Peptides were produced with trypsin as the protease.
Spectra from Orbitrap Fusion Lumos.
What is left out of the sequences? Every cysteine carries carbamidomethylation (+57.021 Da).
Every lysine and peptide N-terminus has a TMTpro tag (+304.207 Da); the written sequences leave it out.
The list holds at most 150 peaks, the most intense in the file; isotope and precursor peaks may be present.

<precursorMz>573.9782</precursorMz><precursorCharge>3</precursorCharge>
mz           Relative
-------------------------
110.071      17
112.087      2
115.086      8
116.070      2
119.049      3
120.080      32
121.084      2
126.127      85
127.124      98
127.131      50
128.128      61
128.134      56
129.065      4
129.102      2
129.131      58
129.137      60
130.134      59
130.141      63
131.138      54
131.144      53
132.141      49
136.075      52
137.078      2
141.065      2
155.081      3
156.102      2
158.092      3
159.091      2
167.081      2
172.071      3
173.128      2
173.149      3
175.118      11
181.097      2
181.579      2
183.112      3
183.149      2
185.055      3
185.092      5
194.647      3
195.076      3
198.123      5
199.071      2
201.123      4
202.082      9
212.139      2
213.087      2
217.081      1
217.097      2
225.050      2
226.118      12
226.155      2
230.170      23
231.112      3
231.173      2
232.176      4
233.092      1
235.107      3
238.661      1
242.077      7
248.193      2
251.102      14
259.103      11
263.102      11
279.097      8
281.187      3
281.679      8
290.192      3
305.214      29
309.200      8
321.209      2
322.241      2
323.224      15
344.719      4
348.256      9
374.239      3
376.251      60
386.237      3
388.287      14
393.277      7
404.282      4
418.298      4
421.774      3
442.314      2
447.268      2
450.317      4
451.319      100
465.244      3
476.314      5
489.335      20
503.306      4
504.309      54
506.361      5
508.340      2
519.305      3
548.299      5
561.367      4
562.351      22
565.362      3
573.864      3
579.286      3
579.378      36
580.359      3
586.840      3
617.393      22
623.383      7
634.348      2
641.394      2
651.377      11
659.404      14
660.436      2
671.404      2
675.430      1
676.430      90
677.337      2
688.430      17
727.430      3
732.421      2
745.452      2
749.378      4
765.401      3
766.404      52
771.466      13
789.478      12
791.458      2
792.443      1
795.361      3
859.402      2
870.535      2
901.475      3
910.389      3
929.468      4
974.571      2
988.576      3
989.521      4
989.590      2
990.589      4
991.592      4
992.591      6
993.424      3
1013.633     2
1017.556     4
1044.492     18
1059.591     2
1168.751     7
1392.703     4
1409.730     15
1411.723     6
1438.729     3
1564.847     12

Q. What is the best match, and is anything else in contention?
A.
* AQFDYDPQK (almost certain)

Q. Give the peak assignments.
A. imm F = 120.080 | imm F isotope = 121.084 | reporter = 126.127 | reporter = 127.124 | reporter = 127.131 | reporter = 128.128 | reporter = 128.134 | reporter = 129.131 | reporter = 129.137 | reporter = 130.134 | reporter = 130.141 | reporter = 131.138 | reporter = 131.144 | reporter = 132.141 | imm Y = 136.075 | imm Y isotope = 137.078 | internal DP-CO = 185.092 | internal PQ-CO = 198.123 | internal DP = 213.087 | internal PQ = 226.118 | internal FD-CO = 235.107 | internal DY-CO = 251.102 | internal FD = 263.102 | internal DY = 279.097 | y2-NH3 2+ = 281.679 | y2 2+ = 290.192 | whole tag = 305.214 | a1 = 348.256 | b1 = 376.251 | y1 = 451.319 | a2 = 476.314 | b2 = 504.309 | y2-H2O = 561.367 | y2-NH3 = 562.351 | y2 = 579.378 | a3 = 623.383 | b3-NH3 = 634.348 | b3 = 651.377 | y3-NH3 = 659.404 | y3 = 676.430 | b4-NH3 = 749.378 | b4 = 766.404 | y4 = 791.458 | a5 = 901.475 | b5 = 929.468 | b6 = 1044.492

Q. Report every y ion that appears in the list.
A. y1, y2, y3 and y4.

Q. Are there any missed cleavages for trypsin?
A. None were missed.

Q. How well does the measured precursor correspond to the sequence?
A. Computed m/z 573.9781, giving +0.2 ppm error.